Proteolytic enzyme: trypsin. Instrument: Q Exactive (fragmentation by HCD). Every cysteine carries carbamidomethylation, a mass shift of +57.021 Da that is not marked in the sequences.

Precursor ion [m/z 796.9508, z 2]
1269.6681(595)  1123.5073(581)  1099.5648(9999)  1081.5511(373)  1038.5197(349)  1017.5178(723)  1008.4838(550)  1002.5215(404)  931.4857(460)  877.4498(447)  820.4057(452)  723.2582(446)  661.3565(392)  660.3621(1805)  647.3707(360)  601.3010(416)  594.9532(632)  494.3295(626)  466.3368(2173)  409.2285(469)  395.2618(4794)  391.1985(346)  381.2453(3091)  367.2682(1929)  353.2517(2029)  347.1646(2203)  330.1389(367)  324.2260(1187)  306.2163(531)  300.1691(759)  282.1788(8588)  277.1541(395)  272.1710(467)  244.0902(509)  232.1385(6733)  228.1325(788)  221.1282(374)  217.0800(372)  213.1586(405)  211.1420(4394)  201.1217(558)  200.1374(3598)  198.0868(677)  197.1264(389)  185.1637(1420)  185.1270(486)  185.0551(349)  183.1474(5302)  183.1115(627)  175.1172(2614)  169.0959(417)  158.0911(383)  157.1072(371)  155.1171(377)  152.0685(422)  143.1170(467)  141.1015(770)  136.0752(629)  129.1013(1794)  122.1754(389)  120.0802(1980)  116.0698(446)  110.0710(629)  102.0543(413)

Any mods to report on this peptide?
The answer is no.

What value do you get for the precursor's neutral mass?
By the relation M = (m/z − 1.00728) × 2, M is 1591.887 Da.

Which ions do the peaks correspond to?
y1 +R (175.1172), y2 +G (232.1385), y3 +D (347.1646), y6 +VTI (660.3621), y10 (1002.5215), y11 +P (1099.5648), y13 +AV (1269.6681), b2 +LP (211.1420), b3 +I (324.2260), b4 +A (395.2618), b5 +V (494.3295), y1-H2O (157.1072), y1-NH3 (158.0911), y3-NH3 (330.1389), y11-H2O (1081.5511), b3-H2O (306.2163), a2 (183.1474), a4 (367.2682), a5 (466.3368), internal PA-CO (141.1015), internal PA (169.0959), internal VT-H2O (183.1115), internal IA (185.1270), internal VP (197.1264), internal VT (201.1217), internal AGV (228.1325), internal PIA (282.1788), internal PIAV (381.2453)

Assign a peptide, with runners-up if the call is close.
LPIAVPAGVDVTIDGR (near certain, 99%)

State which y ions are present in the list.
y1, y2, y3, y6, y10, y11 and y13.

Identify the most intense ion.
The peak at m/z 1099.5648 is y11: the last 11 residues (PAGVDVTIDGR), charge 1+.

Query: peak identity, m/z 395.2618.
The annotation at m/z 395.2618 is b4, which stands for the first 4 residues (LPIA), charge 1+.